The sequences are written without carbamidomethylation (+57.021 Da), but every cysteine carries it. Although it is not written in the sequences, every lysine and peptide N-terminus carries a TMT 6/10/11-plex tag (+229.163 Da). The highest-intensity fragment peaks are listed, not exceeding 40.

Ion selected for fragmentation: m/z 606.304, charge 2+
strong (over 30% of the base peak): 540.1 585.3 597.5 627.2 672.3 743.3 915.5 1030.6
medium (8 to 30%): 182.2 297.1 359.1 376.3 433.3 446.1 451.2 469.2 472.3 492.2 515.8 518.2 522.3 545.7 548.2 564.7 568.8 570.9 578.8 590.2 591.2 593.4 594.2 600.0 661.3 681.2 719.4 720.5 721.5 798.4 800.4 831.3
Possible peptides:
#1 EIISAGDDY (0.99)
Modifications: only the fixed ones | Chemical formula: C50[13C]4H83N10[15N]O20 | Theoretical neutral mass: 1210.5920 Da | Explained intensity: 65% | Backbone bonds with an ion: 8 of 8 | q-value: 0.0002 | Precursor neutral mass: 1210.593 Da | Residues the ladder does not order: none
Fragment assignments: y1 = 182.2, y2 = 297.1, y4 = 469.2, y5 = 540.1, y6 = 627.2, b1 = 359.1, b2 = 472.3, b3 = 585.3, b4 = 672.3, b5 = 743.3, b6 = 800.4, b7 = 915.5, b8 = 1030.6, y4-H2O = 451.2, precursor-H2O(2+) = 597.5

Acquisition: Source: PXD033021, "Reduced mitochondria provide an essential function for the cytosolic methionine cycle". Organism of origin: Paratrimastix pyriformis. Sample details: material: cells; tmt channels: differential centrifugation subcellular fractions (LOPIT). Digestion enzyme: trypsin. How were the spectra acquired? On Orbitrap Fusion, using CID. Expect fragment mass errors of up to 0.5 m/z.